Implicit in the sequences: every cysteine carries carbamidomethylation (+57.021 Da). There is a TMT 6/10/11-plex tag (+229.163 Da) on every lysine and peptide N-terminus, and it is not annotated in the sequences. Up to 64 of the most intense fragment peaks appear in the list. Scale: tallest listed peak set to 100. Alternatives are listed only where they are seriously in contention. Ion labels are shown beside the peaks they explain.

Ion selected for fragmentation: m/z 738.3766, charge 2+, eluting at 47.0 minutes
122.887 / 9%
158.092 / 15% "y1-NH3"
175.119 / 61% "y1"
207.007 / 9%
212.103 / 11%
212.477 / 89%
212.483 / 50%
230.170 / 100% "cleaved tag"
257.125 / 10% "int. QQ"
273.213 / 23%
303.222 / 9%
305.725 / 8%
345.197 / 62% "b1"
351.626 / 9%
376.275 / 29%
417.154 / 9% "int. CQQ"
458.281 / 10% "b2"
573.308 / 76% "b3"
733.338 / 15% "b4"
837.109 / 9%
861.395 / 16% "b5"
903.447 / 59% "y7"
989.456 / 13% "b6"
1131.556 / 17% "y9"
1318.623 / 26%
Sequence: DLDCQQLQAR
Confidence: 99%
Modified residues: only the fixed ones
Chemical formula: C57[13C]4H103N18[15N]O21S
Bonds covered: 7 of 9
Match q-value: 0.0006
Taxon: Mus musculus
Measured neutral mass: 1474.739 Da
Residues the ladder does not order: L7-A9

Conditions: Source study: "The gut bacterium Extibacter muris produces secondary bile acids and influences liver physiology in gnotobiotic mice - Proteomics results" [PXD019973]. Taxonomy: Mus musculus. Conditions of this sample: material: liver. Digestion protease: trypsin. Spectra from Q Exactive HF.